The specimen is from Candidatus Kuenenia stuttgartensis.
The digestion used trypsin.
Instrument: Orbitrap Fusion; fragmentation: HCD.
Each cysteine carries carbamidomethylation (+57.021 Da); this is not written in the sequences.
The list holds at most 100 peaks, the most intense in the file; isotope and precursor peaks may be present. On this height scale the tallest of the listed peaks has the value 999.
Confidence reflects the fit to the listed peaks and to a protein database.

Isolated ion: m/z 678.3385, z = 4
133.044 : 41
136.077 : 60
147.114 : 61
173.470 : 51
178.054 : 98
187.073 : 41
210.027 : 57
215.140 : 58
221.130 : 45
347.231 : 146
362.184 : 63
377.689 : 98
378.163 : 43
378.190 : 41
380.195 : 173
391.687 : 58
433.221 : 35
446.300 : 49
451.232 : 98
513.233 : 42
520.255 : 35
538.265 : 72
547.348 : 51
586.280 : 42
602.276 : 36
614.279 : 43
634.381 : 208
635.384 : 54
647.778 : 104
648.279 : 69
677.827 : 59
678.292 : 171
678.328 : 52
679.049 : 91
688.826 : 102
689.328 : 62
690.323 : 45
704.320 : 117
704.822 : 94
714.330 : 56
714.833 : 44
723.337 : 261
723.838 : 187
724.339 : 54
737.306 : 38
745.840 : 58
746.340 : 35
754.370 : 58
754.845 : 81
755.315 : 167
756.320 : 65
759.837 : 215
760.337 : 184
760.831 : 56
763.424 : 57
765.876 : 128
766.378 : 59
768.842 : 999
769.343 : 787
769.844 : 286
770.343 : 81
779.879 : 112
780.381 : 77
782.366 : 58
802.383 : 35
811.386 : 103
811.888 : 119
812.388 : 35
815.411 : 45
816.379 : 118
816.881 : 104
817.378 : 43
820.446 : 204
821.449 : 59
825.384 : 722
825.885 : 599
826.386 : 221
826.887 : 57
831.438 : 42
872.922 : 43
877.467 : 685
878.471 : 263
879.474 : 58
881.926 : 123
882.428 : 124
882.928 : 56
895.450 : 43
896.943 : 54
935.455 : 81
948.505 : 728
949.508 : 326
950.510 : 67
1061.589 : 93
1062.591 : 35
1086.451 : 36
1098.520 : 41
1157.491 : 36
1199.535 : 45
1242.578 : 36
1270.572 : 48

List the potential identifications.
EIHASGCPAERPACIIAGGESTVTVK (99%)

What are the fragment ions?
C(cam) immonium at 133.044, y1 at 147.114, internal GE at 187.073, a2 at 215.140, y3 at 347.231, b3-H2O at 362.184, b7²⁺ at 378.163, b3 at 380.195, b4-H2O at 433.221, y4 at 446.300, b4 at 451.232, b5-H2O at 520.255, b5 at 538.265, y5 at 547.348, y6 at 634.381, y6 iso1 at 635.384, b13²⁺ at 688.826, b13²⁺ iso1 at 689.328, b7-H2O at 737.306, b7 at 755.315, b7 iso1 at 756.320, b14-H2O²⁺ at 759.837, b14-H2O²⁺ iso1 at 760.337, y7 at 763.424, b14²⁺ at 768.842, b14²⁺ iso1 at 769.343, b14²⁺ iso2 at 769.844, b14²⁺ iso3 at 770.343, b15-H2O²⁺ at 816.379, b15-H2O²⁺ iso1 at 816.881, b15-H2O²⁺ iso2 at 817.378, y8 at 820.446, y8 iso1 at 821.449, b15²⁺ at 825.384, b15²⁺ iso1 at 825.885, b15²⁺ iso2 at 826.386, b15²⁺ iso3 at 826.887, b16-H2O²⁺ at 872.922, y9 at 877.467, y9 iso1 at 878.471, y9 iso2 at 879.474, b16²⁺ at 881.926, b16²⁺ iso1 at 882.428, b16²⁺ iso2 at 882.928, y10 at 948.505, y10 iso1 at 949.508, y10 iso2 at 950.510, y11 at 1061.589, y11 iso1 at 1062.591